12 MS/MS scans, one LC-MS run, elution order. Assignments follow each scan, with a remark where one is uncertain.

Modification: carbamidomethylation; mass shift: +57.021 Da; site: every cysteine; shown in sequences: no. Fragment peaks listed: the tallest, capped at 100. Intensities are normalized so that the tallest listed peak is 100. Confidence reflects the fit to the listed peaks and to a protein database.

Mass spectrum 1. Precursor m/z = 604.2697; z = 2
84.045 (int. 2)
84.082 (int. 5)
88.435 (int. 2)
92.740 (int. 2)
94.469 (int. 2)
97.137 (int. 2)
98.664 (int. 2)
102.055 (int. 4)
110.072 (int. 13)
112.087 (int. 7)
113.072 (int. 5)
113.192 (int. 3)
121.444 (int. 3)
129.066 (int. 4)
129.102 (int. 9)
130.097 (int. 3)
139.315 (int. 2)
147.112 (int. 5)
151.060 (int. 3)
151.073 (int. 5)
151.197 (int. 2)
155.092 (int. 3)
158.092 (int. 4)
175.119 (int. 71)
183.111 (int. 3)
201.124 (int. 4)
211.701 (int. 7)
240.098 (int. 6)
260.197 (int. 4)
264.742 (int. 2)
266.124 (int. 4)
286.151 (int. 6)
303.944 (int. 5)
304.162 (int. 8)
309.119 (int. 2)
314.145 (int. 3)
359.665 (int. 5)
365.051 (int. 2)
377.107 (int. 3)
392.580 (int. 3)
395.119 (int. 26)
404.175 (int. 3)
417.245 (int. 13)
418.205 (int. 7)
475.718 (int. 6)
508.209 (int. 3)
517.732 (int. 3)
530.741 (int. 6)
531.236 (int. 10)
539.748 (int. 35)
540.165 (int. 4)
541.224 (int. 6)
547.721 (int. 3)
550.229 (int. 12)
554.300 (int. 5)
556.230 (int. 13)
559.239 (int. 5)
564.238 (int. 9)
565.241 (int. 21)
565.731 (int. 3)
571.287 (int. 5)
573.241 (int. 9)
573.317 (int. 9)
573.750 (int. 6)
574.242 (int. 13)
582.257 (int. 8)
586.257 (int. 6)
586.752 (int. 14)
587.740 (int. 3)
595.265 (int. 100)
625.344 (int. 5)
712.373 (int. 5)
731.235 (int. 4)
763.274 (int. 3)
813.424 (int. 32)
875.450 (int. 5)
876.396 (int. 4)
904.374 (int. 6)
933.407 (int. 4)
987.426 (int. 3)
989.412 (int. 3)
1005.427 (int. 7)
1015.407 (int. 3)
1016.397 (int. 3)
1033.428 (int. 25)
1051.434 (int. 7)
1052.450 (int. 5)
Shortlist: unknown

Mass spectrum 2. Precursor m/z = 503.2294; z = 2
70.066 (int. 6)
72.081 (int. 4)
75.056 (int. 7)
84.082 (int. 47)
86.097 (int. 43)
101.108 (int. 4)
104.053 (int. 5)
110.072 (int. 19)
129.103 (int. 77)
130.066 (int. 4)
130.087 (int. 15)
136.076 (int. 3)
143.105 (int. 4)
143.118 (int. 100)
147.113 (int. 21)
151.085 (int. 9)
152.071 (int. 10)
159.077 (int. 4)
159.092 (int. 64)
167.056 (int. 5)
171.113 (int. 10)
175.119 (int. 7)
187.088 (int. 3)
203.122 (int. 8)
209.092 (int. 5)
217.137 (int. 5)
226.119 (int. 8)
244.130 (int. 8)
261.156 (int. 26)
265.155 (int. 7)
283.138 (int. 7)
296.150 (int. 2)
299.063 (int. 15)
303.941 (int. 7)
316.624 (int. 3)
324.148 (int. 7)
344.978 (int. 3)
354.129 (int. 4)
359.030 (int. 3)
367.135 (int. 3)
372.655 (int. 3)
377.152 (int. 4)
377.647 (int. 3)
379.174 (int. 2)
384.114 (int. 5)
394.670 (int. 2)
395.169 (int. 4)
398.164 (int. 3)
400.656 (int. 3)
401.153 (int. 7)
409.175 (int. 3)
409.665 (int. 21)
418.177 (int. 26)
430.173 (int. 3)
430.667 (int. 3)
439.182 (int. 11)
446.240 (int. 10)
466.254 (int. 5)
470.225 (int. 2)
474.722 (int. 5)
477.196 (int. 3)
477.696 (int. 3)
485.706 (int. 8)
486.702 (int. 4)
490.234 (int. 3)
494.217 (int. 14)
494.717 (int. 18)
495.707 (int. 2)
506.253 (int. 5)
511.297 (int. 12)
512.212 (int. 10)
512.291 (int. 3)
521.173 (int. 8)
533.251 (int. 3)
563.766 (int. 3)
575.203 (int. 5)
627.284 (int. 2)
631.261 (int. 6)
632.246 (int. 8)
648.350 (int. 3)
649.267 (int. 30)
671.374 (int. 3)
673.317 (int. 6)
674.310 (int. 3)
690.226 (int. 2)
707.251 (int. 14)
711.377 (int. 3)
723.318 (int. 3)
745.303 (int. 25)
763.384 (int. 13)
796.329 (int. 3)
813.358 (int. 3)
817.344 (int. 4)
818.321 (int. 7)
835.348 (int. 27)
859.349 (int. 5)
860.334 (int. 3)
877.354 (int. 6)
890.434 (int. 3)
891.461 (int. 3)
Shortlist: {"GIWHNDNK, carrying a sodium ion in place of a proton (+21.982 Da) at an undetermined site": "90%"}
Fragment matches: 147.113 = y1 | 261.156 = y2 | 398.164 = y3 | 512.212 = y4 | 649.267 = y5 | 835.348 = y6 | 418.177 = y6^2 | 474.722 = y7^2 | 171.113 = b2 | 745.303 = b6 | 859.349 = b7 | 430.173 = b7^2 | 129.103 = y1-H2O | 130.087 = y1-NH3 | 244.130 = y2-NH3 | 631.261 = y5-H2O | 632.246 = y5-NH3 | 316.624 = y5-NH3^2 | 817.344 = y6-H2O | 818.321 = y6-NH3 | 409.175 = y6-H2O^2 | 409.665 = y6-NH3^2 | 143.118 = a2 | 494.717 = prec-NH3^2 | 296.150 = WH-CO internal | 324.148 = WH internal | 575.203 = WHND(+21.98) internal | 84.082 = immonium K-NH3 | 86.097 = immonium L/I | 101.108 = immonium K | 110.072 = immonium H | 159.092 = immonium W

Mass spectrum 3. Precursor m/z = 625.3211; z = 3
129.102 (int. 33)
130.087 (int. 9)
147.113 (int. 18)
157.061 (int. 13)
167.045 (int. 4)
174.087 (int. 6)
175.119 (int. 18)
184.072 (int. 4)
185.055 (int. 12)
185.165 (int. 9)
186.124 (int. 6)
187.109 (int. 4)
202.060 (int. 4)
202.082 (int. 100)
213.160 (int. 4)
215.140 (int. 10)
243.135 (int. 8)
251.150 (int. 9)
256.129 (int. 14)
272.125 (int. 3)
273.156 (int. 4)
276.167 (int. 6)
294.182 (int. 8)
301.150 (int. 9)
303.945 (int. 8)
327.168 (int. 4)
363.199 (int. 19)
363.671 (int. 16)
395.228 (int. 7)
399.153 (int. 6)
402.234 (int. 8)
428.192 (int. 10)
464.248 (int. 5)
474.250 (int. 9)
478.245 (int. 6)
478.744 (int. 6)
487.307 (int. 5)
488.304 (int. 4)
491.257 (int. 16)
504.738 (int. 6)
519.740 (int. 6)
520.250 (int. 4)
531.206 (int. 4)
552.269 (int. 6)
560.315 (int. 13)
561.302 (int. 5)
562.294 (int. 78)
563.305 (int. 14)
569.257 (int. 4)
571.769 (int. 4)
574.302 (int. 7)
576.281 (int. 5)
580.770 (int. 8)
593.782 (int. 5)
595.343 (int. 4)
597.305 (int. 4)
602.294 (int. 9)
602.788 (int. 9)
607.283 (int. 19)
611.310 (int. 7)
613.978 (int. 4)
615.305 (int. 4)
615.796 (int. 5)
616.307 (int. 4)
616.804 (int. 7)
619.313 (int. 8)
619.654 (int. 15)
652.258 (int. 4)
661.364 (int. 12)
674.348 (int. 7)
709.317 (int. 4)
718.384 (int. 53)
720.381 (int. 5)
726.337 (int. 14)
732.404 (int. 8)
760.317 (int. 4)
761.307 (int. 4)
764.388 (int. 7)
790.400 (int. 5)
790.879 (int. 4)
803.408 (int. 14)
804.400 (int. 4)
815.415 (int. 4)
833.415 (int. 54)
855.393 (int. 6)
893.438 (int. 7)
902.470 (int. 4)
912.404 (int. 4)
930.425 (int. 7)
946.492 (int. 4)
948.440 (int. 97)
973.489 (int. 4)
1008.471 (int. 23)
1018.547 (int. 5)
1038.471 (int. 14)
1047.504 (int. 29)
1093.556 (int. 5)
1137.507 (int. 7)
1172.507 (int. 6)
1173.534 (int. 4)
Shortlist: {"RVSMHDEGKTHSITFK with an M+1 precursor": "90%"}
Fragment matches: 147.113 = y1 | 294.182 = y2 | 395.228 = y3 | 595.343 = y5 | 732.404 = y6 | 574.302 = y10^2 | 474.250 = b4 | 611.310 = b5 | 726.337 = b6 | 363.671 = b6^2 | 428.192 = b7^2 | 912.404 = b8 | 129.102 = y1-H2O | 130.087 = y1-NH3 | 709.317 = b6-NH3 | 619.313 = prec-NH3^3

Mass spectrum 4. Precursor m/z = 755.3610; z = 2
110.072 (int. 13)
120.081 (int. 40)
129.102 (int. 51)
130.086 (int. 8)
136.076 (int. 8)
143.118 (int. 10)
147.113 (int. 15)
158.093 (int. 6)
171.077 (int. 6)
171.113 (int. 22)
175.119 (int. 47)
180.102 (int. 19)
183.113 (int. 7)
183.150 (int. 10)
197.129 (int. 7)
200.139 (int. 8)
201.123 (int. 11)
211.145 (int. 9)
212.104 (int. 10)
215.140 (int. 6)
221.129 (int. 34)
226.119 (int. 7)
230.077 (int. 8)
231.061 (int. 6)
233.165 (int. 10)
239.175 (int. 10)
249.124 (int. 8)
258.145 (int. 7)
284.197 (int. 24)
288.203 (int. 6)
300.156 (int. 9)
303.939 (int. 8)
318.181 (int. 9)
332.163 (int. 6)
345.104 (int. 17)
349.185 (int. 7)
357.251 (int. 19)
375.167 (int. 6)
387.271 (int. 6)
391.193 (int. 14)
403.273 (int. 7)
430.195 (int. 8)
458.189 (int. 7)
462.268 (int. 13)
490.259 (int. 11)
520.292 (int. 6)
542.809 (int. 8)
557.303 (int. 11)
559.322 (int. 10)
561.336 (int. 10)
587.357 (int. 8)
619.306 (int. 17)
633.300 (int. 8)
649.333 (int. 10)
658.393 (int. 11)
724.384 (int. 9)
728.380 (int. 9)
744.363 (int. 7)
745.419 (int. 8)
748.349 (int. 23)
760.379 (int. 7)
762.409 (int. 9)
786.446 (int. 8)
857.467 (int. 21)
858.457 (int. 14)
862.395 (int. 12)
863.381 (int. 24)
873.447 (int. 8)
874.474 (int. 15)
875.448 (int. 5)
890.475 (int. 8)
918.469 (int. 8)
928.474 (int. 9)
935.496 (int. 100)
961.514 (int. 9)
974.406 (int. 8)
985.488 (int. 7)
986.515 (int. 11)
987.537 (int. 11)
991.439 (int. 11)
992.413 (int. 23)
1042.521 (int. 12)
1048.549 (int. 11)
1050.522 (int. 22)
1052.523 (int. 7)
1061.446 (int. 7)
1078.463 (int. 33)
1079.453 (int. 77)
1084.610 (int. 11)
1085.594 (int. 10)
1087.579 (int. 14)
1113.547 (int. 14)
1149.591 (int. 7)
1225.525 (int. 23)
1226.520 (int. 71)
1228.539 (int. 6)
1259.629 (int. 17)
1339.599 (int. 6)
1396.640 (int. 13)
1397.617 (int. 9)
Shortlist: {"IGIFSEN(+0.98)EEVTDR": "98%"}
Fragment matches: 175.119 = y1 | 391.193 = y3 | 490.259 = y4 | 619.306 = y5 | 748.349 = y6 | 863.381 = y7 | 992.413 = y8 | 1079.453 = y9 | 1226.520 = y10 | 1339.599 = y11 | 1396.640 = y12 | 171.113 = b2 | 284.197 = b3 | 158.093 = y1-NH3 | 974.406 = y8-H2O | 1061.446 = y9-H2O | 744.363 = b7-H2O | 143.118 = a2 | 318.181 = GIF internal | 120.081 = immonium F

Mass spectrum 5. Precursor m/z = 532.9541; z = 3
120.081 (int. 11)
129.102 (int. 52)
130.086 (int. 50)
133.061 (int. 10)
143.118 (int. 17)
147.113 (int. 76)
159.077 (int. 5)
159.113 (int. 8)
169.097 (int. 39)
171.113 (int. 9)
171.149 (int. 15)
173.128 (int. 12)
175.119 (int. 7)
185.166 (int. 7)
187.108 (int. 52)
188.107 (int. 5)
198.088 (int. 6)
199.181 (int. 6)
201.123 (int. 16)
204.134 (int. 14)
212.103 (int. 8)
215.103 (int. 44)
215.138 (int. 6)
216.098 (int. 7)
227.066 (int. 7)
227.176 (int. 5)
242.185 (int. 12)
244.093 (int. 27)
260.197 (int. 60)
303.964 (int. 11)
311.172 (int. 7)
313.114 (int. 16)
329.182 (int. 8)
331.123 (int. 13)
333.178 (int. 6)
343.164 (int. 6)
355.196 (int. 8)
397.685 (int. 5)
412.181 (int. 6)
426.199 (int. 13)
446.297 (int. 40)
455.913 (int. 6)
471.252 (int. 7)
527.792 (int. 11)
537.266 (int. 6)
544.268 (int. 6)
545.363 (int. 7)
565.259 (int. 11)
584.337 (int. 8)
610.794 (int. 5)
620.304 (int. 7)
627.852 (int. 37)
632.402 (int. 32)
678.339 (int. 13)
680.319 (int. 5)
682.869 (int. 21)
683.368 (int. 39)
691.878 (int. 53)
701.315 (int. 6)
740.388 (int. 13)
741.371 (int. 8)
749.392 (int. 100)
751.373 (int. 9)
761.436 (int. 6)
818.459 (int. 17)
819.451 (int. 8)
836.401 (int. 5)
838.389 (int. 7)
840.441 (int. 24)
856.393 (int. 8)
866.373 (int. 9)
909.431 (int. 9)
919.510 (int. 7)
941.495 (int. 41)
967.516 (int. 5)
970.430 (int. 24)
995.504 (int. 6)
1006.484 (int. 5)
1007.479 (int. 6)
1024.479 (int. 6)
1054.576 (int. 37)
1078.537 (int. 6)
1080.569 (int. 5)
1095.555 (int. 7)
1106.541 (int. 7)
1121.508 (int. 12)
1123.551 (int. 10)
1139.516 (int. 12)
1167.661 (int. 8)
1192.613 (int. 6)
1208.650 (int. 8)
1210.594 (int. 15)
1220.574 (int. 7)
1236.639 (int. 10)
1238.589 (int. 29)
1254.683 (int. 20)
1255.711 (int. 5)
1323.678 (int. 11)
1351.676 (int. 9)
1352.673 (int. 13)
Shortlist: not identified

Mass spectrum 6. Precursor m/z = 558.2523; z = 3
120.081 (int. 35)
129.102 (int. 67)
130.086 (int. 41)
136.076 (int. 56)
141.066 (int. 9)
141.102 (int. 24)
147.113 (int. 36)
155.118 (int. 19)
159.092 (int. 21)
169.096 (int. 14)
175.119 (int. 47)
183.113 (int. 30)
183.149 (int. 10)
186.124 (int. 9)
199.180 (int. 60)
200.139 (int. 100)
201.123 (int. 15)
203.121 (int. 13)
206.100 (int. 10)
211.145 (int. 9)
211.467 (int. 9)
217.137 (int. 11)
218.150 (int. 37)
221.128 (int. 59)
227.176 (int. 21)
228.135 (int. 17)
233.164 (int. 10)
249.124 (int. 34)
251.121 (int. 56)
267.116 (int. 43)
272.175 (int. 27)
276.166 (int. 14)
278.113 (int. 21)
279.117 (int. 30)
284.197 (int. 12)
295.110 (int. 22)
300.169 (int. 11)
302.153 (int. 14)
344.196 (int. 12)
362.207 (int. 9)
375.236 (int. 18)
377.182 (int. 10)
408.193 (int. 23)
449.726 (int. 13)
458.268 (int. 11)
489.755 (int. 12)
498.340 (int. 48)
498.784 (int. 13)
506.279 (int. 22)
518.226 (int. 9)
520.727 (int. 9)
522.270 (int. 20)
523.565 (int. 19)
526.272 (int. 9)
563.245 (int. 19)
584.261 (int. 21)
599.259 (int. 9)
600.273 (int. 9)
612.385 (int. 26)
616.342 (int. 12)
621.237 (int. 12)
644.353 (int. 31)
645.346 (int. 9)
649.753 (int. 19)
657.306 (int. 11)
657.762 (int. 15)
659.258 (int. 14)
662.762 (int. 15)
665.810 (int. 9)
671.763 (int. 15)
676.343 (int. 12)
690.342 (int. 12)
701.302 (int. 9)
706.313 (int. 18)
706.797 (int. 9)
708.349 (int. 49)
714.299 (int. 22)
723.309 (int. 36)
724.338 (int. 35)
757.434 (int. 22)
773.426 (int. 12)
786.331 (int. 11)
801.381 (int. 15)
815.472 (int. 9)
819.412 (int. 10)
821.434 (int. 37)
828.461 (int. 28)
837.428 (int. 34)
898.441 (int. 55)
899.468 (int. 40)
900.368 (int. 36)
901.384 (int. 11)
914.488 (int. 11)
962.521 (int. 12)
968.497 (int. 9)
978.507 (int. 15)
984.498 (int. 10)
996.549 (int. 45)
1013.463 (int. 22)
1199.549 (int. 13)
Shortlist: {"NLTEEMAGLDETIAK plus a calcium ion in place of two protons (+37.947 Da), site not determined": "40%"}
Fragment matches: 147.113 = y1 | 218.150 = y2 | 714.299 = y6 | 723.309 = y13^2 | 228.135 = b2 | 129.102 = y1-H2O | 130.086 = y1-NH3 | 201.123 = y2-NH3 | 200.139 = a2

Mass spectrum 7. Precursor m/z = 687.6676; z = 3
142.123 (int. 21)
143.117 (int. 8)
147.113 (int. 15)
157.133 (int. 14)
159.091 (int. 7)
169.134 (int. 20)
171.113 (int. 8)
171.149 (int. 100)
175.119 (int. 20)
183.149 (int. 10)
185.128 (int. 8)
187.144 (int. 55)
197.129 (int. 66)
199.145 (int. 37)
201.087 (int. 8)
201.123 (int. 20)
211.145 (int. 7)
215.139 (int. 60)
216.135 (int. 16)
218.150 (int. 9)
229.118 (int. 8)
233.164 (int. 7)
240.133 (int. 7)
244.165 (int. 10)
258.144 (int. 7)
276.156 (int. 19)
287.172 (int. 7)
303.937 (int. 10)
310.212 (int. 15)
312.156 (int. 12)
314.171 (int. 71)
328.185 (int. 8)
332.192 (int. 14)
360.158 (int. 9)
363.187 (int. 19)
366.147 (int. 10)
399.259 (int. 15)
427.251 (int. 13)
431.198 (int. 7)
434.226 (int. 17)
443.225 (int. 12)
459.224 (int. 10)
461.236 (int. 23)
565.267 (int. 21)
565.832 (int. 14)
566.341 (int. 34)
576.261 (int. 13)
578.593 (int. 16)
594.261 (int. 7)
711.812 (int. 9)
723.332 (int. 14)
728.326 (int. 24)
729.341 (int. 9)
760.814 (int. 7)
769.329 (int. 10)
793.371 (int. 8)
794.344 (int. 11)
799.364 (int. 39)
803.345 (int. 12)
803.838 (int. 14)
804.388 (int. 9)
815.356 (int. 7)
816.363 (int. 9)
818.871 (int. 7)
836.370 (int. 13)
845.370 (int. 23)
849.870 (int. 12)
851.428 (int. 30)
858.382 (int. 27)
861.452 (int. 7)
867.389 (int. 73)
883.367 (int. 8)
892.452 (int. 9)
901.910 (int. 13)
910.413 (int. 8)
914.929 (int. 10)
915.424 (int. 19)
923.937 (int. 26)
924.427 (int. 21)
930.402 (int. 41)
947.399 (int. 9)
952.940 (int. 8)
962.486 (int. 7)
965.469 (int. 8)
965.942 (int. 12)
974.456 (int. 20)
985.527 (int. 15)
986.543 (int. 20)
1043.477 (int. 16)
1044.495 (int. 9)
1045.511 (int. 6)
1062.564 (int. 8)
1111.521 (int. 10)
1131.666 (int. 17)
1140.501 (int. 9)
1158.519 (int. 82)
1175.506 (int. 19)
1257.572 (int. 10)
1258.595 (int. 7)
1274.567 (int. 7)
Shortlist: {"ITLPVDFVTADKFDENAK and a calcium ion in place of two protons (+37.947 Da), position not fixed by the fragments": "90%"}
Fragment matches: 147.113 = y1 | 218.150 = y2 | 332.192 = y3 | 461.236 = y4 | 576.261 = y5 | 723.332 = y6 | 851.428 = y7 | 711.812 = y12^2 | 769.329 = y13^2 | 818.871 = y14^2 | 867.389 = y15^2 | 578.593 = y15^3 | 923.937 = y16^2 | 974.456 = y17^2 | 215.139 = b2 | 201.123 = y2-NH3 | 443.225 = y4-H2O | 760.814 = y13-NH3^2 | 858.382 = y15-H2O^2 | 914.929 = y16-H2O^2 | 915.424 = y16-NH3^2 | 965.942 = y17-NH3^2 | 197.129 = b2-H2O | 310.212 = b3-H2O | 187.144 = a2 | 312.156 = PVD internal | 459.224 = PVDF internal

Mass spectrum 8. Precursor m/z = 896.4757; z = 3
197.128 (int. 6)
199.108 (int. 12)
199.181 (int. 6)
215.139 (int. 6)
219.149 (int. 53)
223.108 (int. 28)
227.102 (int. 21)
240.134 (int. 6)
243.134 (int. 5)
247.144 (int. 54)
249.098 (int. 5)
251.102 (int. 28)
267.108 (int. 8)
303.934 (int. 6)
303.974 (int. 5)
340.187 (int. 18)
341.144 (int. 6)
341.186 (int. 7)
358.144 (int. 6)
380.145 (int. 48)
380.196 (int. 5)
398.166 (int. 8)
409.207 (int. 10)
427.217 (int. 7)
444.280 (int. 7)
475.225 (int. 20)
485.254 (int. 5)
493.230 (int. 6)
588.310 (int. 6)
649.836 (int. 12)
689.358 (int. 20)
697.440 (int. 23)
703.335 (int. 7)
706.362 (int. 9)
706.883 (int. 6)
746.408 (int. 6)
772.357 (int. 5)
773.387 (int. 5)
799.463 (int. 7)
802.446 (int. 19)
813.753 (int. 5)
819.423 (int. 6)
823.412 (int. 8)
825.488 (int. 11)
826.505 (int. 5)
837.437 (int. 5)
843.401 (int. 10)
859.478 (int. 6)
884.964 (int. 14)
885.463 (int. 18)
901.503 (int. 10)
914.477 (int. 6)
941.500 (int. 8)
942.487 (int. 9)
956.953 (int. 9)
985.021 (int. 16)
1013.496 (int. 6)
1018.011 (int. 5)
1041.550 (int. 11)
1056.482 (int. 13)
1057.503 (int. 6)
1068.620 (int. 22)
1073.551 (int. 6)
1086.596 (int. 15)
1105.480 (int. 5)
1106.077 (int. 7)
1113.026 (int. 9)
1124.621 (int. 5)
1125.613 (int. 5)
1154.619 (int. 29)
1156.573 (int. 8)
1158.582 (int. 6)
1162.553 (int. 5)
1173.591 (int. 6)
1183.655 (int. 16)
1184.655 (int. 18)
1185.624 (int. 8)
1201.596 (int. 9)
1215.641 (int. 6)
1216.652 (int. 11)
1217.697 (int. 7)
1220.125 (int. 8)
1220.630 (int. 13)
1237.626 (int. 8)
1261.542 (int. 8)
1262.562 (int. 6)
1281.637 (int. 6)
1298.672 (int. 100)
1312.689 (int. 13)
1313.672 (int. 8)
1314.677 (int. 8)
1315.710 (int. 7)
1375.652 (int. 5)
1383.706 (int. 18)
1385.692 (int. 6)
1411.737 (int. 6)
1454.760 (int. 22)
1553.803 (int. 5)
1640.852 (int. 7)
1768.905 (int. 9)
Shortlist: {"FVMPELSLGASVAAEDGSVQPRPLSK with an M+2 precursor": "99%"}
Fragment matches: 444.280 = y4 | 697.440 = y6 | 825.488 = y7 | 1068.620 = y10 | 1183.655 = y11 | 1312.689 = y12 | 1383.706 = y13 | 1454.760 = y14 | 1553.803 = y15 | 1640.852 = y16 | 1768.905 = y18 | 884.964 = y18^2 | 941.500 = y19^2 | 985.021 = y20^2 | 1041.550 = y21^2 | 1106.077 = y22^2 | 1154.619 = y23^2 | 1220.125 = y24^2 | 813.753 = y24^3 | 247.144 = b2 | 219.149 = a2 | 340.187 = PEL internal | 358.144 = MPE internal | 427.217 = PELS internal | 885.463 = y18^2 isotope | 1184.655 = y11 isotope | 1220.630 = y24^2 isotope

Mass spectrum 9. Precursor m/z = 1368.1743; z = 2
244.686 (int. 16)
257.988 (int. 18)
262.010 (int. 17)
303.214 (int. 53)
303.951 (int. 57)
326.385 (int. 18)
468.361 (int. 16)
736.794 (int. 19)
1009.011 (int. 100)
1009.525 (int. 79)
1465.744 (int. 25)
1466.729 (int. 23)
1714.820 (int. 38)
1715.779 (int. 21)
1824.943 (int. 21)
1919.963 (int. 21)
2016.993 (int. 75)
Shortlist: {"AMLSWEPPLEDGGSEITNYIIDKR with an M+1 precursor": "60%"}
Fragment matches: 303.214 = y2 | 1465.744 = y13 | 1919.963 = y17 | 2016.993 = y18 | 1009.011 = y18^2

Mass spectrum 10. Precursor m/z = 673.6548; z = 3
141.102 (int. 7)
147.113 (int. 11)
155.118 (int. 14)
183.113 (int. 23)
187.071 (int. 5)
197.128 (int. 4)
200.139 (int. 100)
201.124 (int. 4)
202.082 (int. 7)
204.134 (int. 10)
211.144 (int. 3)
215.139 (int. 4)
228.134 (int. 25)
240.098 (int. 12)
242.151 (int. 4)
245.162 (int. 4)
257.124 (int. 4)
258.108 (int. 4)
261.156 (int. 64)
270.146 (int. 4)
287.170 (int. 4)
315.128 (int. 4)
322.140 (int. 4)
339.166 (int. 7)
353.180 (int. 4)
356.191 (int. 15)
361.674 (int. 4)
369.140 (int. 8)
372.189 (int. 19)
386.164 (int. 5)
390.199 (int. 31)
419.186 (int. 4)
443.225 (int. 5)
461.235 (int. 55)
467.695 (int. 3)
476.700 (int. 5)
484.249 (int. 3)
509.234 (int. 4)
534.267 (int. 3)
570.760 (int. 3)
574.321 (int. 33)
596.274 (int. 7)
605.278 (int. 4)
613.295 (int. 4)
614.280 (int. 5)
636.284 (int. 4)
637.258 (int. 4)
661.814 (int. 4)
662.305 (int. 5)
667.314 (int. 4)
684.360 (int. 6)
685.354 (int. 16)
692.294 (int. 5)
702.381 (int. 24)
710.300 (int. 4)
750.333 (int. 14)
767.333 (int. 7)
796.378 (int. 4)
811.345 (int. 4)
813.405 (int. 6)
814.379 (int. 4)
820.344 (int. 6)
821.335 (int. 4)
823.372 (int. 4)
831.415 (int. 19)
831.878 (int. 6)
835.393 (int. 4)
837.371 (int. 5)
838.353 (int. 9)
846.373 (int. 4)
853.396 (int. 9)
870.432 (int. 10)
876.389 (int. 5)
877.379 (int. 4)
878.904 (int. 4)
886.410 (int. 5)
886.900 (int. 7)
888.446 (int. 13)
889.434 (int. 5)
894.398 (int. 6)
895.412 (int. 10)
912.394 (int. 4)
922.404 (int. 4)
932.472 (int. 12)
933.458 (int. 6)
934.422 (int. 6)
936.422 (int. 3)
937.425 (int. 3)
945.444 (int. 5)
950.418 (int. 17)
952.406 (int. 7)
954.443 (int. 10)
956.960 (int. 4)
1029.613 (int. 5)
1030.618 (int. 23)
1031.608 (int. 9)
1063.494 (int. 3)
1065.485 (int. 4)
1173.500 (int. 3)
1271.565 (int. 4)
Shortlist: {"LFQDMLHS(-18.01)IDWM(+15.99)DEIK": "25%"}
Fragment matches: 147.113 = y1 | 837.371 = y6 | 419.186 = y6^2 | 952.406 = y7 | 476.700 = y7^2 | 1065.485 = y8 | 1271.565 = y10 | 636.284 = y10^2 | 261.156 = b2 | 443.225 = b7^2 | 954.443 = b8 | 534.267 = b9^2 | 820.344 = y6-NH3 | 467.695 = y7-H2O^2 | 372.189 = b3-NH3 | 936.422 = b8-H2O | 937.425 = b8-NH3

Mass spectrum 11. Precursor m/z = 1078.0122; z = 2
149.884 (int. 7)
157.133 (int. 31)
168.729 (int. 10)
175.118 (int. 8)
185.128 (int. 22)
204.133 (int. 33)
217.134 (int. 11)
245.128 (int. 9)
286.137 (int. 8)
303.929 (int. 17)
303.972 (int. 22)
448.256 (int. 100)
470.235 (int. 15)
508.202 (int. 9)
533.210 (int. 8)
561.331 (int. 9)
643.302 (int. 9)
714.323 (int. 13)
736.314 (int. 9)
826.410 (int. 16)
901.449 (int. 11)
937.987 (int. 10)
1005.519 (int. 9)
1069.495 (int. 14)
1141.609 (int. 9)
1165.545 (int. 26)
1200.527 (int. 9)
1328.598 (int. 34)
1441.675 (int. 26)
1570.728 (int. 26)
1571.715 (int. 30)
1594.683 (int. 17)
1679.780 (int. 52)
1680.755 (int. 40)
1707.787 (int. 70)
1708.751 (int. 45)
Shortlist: no peptide assigned

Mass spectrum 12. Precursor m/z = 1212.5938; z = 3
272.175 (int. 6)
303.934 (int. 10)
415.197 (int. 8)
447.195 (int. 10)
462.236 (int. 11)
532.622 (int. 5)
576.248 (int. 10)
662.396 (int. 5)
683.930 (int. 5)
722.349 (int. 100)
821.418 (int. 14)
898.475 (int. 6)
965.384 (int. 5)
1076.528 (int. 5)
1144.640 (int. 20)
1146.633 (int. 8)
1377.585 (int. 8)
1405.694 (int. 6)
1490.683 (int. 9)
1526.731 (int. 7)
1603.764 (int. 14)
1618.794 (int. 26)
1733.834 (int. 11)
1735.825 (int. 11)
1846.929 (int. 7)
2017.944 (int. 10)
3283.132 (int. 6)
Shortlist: {"AVAQDNTENPDLSIIWIDPDDFPLLVPYWEK with a sodium ion in place of a proton (+21.982 Da) (unlocalised)": "40%"}
Fragment matches: 462.236 = y3 | 722.349 = y5 | 821.418 = y6 | 1144.640 = y9 | 1618.794 = y13 | 1733.834 = y14 | 1846.929 = y15 | 965.384 = b9 | 1377.585 = b13 | 1490.683 = b14 | 1603.764 = b15 | 2017.944 = b18 | 415.197 = WID internal | 576.248 = PYWE internal

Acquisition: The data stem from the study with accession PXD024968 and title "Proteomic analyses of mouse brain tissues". Species sampled: Mus musculus. Tissue proteins run briefly into an SDS-PAGE gel, single band excised, trypsin digested; label-free shotgun LC-MS/MS on a Q Exactive HF; Mascot search against mouse SwissProt. Digestion of the proteins employed trypsin. The spectra come from Q Exactive HF, and fragmentation was by HCD.